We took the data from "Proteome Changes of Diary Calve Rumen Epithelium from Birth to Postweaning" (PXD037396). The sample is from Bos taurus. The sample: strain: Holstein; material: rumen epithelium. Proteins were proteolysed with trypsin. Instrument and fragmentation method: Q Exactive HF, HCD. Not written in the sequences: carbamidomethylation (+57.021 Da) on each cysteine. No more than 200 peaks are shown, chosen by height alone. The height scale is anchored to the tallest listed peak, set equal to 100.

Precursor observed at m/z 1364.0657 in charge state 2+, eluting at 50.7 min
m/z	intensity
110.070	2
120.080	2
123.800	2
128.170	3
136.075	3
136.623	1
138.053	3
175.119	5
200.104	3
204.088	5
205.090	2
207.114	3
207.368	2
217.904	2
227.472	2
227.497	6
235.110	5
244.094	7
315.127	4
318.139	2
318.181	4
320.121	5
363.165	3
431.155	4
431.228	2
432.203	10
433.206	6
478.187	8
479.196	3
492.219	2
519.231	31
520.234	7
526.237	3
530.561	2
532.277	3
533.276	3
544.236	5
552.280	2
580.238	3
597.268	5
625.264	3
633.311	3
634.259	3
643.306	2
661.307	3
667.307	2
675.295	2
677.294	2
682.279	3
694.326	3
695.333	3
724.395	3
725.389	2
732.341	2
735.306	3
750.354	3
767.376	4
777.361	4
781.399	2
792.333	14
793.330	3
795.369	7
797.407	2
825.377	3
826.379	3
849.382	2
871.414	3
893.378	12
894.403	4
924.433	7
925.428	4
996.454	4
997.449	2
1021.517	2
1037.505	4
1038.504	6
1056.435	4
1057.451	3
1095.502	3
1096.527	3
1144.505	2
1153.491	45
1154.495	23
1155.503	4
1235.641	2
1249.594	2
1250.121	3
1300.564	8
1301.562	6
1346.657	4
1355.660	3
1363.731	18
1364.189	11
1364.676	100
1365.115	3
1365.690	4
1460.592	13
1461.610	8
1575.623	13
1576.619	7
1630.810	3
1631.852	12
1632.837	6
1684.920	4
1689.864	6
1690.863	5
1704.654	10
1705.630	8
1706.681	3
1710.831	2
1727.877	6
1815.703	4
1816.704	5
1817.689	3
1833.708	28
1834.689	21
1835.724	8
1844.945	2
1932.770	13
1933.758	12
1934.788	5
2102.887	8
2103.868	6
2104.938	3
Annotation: y(1) = 175.119; y(3) = 432.203; y(4) = 519.231; y(5) = 634.259; y(6) = 735.306; y(7) = 792.333; y(8) = 893.378; y(9) = 1056.435; y(10) = 1153.491; y(11) = 1300.564; y(12) = 1460.592; y(13) = 1575.623; y(14) = 1704.654; y(15) = 1833.708; y(16) = 1932.770; y(18) = 2102.887; b(2) = 235.110; b(3) = 363.165; b(4) = 478.187; b(5) = 625.264; b(6) = 682.279; b(7) = 795.369; y(15)-H2O = 1815.703; y(15)-NH3 = 1816.704; b(7)-H2O = 777.361; a(2) = 207.114; a(5) = 597.268; a(7) = 767.376; internal AQ = 200.104; internal QD = 244.094; internal AQD = 315.127; internal FGL = 318.181; internal DFGL = 433.206; F immonium = 120.080; Y immonium = 136.075; y(4) iso1 = 520.234; y(7) iso1 = 793.330; y(10) iso1 = 1154.495; y(10) iso2 = 1155.503; y(11) iso1 = 1301.562; y(13) iso1 = 1576.619; y(16) iso1 = 1933.758
Rank 1: YAQDFGLVEEDCFPYTGTDSPCR
ID confidence: secure, 99%
Not ruled out: none in contention
Elemental formula: C118H167N29O42S2 | Monoisotopic mass: 2726.1265 Da | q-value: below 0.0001